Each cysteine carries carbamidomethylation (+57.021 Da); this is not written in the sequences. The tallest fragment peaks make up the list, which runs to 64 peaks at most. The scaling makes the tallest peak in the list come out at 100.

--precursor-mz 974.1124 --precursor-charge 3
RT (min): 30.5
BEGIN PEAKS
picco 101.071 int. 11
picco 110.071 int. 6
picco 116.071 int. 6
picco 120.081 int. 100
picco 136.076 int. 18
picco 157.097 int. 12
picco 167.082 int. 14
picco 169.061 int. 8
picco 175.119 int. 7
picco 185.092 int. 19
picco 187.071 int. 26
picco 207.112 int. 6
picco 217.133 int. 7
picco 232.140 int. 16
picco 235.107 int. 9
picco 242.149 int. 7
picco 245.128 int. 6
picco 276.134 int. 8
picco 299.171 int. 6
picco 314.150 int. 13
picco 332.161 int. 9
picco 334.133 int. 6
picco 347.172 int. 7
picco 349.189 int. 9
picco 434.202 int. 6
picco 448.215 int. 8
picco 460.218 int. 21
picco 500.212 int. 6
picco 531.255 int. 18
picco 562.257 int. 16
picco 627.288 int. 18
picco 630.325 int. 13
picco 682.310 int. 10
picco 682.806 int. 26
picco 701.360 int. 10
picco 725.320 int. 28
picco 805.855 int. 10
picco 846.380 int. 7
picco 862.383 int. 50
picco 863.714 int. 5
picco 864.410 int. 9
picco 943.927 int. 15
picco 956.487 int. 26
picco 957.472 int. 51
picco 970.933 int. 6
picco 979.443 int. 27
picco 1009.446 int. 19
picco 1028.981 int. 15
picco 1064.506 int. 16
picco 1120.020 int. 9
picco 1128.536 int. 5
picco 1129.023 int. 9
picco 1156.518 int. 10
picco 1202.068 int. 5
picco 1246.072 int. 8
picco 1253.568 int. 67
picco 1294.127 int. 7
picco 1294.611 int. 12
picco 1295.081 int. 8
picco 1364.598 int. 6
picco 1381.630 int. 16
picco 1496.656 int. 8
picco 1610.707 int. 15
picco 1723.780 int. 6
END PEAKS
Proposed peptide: EGFPSFQAVAYLNDQPFFHYNSEGR [near certain, 99%]
Mods: none
Formula: C135H182N34O40
Monoisotopic mass: 2919.3253 Da
Explained intensity: 83%
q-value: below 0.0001
Measured neutral mass: 2919.315 Da
Stretches of unproven order: E1-G2, F3-S5, S22-E23
Annotation:
mz,ion
101.071,imm. Q
110.071,imm. H
120.081,imm. F
136.076,imm. Y
157.097,PS-CO internal
167.082,PS-H2O internal
169.061,b2-H2O
175.119,y1
185.092,PS internal
187.071,b2
207.112,SF-CO internal
217.133,FP-CO internal
232.140,y2
235.107,SF internal
242.149,AVA internal
245.128,FP internal
276.134,FQ internal
299.171,QAV internal
314.150,FPS-H2O internal
332.161,FPS internal
347.172,FQA internal
434.202,SFQA internal
448.215,y4
460.218,PSFQ internal
500.212,b5-H2O
531.255,PSFQA internal
562.257,y5
627.288,y10^2+
630.325,PSFQAV internal
682.310,y11-H2O^2+
682.806,y11-NH3^2+
725.320,y6
805.855,y13^2+
846.380,b8-H2O
862.383,y7
943.927,y15^2+
970.933,y16-NH3^2+
979.443,y16^2+
1009.446,y8
1028.981,y17^2+
1064.506,y18^2+
1120.020,y19-NH3^2+
1128.536,y19^2+
1156.518,y9
1202.068,y20^2+
1253.568,y10
1364.598,y11-NH3
1381.630,y11
1496.656,y12
1610.707,y13
1723.780,y14

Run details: Digested with trypsin. Run on Orbitrap Exploris 480.